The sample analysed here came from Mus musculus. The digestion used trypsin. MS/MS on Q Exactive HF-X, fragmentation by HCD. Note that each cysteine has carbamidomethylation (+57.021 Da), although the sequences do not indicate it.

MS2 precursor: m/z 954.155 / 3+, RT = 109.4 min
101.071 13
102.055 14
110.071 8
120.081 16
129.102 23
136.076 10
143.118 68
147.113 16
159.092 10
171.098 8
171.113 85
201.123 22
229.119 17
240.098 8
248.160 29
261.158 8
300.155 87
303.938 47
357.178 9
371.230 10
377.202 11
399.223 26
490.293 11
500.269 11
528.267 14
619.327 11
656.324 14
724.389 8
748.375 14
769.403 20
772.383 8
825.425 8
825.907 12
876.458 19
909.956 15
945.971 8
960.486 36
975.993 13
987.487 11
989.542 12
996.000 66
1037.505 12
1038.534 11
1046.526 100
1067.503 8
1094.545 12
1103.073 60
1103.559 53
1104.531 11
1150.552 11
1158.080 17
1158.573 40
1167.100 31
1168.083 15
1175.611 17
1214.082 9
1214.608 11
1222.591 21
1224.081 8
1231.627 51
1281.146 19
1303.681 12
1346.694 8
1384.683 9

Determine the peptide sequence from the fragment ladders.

From precursor m/z 954.155 and charge 3+, the neutral mass comes to 2859.443 Da.

y-ion series, C-terminus onward, starting at 19.018 (water plus a proton):
y1 147.113: +128.095 = K
y2 248.160: +101.047 = T
y3 377.202: +129.042 = E
y4 490.293: +113.091 = L/I
y5 619.327: +129.034 = E
y6 748.375: +129.048 = E
y7 876.458: +128.083 = K
y8 989.542: +113.084 = L/I
y9 1175.611: +186.069 = W
y10 1303.681: +128.070 = Q
Between the last y ion and the whole peptide (MH+): 1556.77 = an unread stretch

Take a proton (1.007) as the start and read the b series from the N-terminus:
b2 171.113: +170.106 = a mass that would fit A + V, or G + L/I
b3 300.155: +129.042 = E
b4 399.223: +99.068 = V
b5 528.267: +129.044 = E
b6 656.324: +128.057 = Q
b7 769.403: +113.079 = L/I

Between the cleavages of b 769.403 and y 1303.681, by the precursor mass: 788.37 = an unread stretch

The steps fix [170.106 Da]EVEQL[788.37 Da]QWLKEELETK, where a mass stands for residues that they leave open. L stands for leucine or isoleucine, which have the same mass.

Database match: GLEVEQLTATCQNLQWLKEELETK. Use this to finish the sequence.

170.106 Da is GL, whose residues add up to 170.106.
788.37 Da is TATC[Carbamidomethyl]QNL, whose residues add up to 788.349.
Total: 2859.432 Da calculated, 2859.443 Da from the precursor.

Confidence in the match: very high, 99%
Peaks accounted for: 1046.526 y17(2+); 300.155 b3; 171.113 b2; 143.118 a2; 996.000 y16(2+); 1103.073 y18(2+); 1231.627 y20(2+); 1158.573 y19-NH3(2+); 960.486 y15(2+); 1167.100 y19(2+); 248.160 y2; 399.223 b4; 129.102 y1-H2O; 201.123 internal-EV-CO; 1222.591 y20-H2O(2+); 769.403 b7; 876.458 y7; 1281.146 y21(2+); 229.119 internal-EV; 1175.611 y9; 1158.080 y19-H2O(2+); 147.113 y1; 909.956 y14(2+); 748.375 y6; 102.055 immonium E; 528.267 b5; 656.324 b6; 101.071 immonium Q; 1037.505 y17-H2O(2+); 1094.545 y18-NH3(2+); 1303.681 y10; 989.542 y8; 500.269 a5; 987.487 y16-NH3(2+); 377.202 y3; 490.293 y4; 619.327 y5; 159.092 immonium W; 371.230 a4; 357.178 internal-VEQ